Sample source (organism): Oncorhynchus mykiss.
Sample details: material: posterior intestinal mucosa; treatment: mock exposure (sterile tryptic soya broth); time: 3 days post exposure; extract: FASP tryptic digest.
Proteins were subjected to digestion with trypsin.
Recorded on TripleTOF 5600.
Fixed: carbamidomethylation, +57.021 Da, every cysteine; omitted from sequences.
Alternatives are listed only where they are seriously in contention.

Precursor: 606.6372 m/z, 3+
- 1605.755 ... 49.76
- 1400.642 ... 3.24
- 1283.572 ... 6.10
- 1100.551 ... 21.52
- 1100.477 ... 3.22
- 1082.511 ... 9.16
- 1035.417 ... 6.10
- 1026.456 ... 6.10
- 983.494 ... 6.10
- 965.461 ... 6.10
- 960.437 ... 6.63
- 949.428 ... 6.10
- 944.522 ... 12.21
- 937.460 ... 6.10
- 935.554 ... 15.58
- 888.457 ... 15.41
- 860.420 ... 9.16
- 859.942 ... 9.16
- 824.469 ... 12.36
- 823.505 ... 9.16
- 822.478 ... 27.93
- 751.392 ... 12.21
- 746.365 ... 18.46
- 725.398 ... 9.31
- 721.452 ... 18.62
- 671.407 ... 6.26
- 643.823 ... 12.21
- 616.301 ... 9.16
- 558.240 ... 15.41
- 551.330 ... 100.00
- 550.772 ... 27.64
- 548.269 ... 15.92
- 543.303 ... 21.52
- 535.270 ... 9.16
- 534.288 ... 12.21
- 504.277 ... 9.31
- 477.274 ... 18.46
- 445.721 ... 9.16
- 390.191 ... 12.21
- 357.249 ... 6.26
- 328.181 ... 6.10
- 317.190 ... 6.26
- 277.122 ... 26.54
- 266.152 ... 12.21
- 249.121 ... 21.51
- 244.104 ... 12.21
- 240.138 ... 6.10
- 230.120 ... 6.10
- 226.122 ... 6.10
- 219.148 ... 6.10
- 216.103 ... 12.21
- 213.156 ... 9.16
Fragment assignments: 543.303 -> y5+; 751.392 -> y7+ +HA; 888.457 -> y8+ +H; 1100.551 -> y10+ +PD; 550.772 -> y10++; 643.823 -> y11++ +W; 1605.755 -> y14+ +DFG; 213.156 -> b2+ +VL; 328.181 -> b3+ +D; 1082.511 -> y10-H2O+
Putative peptide: VLDFGWPDHHAPALDK
Probability: 0.90
Mods: none | Formula: C85H120N22O23 | Calculated mass: 1816.8897 Da | Precursor mass error: +0.1 ppm | Order not shown by the fragments: V1-L2, F4-G5, P7-D8, H10-A11, P12-K16